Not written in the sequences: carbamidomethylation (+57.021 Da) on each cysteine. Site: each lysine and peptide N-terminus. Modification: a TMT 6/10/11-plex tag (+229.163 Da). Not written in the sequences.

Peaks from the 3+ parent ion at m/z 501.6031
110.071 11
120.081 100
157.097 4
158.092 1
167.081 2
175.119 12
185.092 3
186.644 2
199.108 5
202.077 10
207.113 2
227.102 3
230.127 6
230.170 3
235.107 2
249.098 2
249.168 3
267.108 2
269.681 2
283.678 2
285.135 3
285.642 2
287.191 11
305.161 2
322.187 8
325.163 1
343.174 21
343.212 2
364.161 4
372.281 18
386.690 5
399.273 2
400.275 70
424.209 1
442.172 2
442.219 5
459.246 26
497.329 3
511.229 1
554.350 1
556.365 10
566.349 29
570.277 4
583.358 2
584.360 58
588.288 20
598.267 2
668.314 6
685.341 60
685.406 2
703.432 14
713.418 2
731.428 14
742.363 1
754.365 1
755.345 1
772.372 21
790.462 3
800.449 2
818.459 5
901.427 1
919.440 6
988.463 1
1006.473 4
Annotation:
- 175.119: y1
- 322.187: y2
- 459.246: y3
- 230.127: y3++
- 588.288: y4
- 685.341: y5
- 343.174: y5++
- 772.372: y6
- 386.690: y6++
- 919.440: y7
- 1006.473: y8
- 287.191: b1
- 400.275: b2
- 497.329: b3
- 584.360: b4
- 731.428: b5
- 818.459: b6
- 158.092: y1-NH3
- 305.161: y2-NH3
- 442.219: y3-NH3
- 570.277: y4-H2O
- 285.642: y4-H2O++
- 668.314: y5-NH3
- 754.365: y6-H2O
- 755.345: y6-NH3
- 901.427: y7-H2O
- 988.463: y8-H2O
- 566.349: b4-H2O
- 713.418: b5-H2O
- 800.449: b6-H2O
- 372.281: a2
- 556.365: a4
- 703.432: a5
- 790.462: a6
- 157.097: internal PS-CO
- 167.081: internal PS-H2O
- 185.092: internal PS
- 199.108: internal PE-CO
- 207.113: internal SF-CO
- 227.102: internal PE
- 235.107: internal SF
- 249.098: internal EH-H2O
- 267.108: internal EH
- 285.135: internal HF
- 364.161: internal PEH
- 511.229: internal PEHF
- 110.071: imm(H)
- 120.081: imm(F)
- 230.170: intact tag
Likeliest peptide: GIPSFSPEHFR
Assignment confidence: 99%
Monoisotopic mass: 1501.7881 Da; Error: -0.4 ppm; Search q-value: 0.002; Precursor neutral mass: 1501.787 Da

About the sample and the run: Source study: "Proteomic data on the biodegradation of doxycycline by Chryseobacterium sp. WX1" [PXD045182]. organism=Chryseobacterium sp. P567. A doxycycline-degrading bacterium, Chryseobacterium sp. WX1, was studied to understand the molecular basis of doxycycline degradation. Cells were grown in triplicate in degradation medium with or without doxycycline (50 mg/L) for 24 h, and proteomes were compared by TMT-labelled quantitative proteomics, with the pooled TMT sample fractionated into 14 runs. Recorded for this sample: strain: WX1; material: cells; time: 24 h; medium: doxycycline degradation medium. Proteolysis was carried out with trypsin. MS2 spectra: HCD, acquired on Orbitrap Exploris 480.